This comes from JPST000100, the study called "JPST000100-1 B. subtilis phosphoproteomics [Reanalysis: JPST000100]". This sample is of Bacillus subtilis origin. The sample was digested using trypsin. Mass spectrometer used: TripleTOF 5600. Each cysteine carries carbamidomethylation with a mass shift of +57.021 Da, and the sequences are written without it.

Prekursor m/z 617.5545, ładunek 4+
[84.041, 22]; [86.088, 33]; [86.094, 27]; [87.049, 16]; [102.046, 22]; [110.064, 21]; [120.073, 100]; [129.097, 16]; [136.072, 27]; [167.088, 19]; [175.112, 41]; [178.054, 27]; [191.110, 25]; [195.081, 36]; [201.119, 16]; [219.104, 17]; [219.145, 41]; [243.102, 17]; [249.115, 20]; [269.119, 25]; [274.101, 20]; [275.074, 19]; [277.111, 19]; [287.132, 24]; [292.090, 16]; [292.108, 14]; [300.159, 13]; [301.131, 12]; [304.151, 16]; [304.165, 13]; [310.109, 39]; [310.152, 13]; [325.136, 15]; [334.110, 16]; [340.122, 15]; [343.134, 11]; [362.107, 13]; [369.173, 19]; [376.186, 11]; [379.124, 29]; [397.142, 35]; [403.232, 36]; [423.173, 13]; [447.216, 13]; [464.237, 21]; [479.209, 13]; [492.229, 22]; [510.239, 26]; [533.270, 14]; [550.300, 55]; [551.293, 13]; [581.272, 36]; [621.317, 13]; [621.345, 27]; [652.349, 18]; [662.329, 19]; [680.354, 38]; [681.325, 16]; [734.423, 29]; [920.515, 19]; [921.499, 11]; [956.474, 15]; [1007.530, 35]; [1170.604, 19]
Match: GHDSIAVFEVNQYSGELAFVER
How sure: 0.90
Modified residues: none
Monoisotopic mass: 2466.1816 Da
Precursor error: +3.0 ppm
Explained intensity: 34%
Cleavages seen: 11 of 21
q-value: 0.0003
Observed mass: 2466.189 Da
Order not fixed by the main ion series: G1-D3, V7-Q12, S14-E16, E21-R22
Peak assignments:
- imm. L/I, 86.094
- y2-NH3, 287.132
- b3-H2O, 292.108
- internal GEL, 300.159
- y2, 304.165
- b3, 310.109
- internal VFE, 376.186
- b4, 397.142
- y3, 403.232
- b5-H2O, 492.229
- b5, 510.239
- y4-NH3, 533.270
- y4, 550.300
- b6, 581.272
- y5, 621.345
- b7-H2O, 662.329
- y6, 734.423
- y9, 1007.530
- y10, 1170.604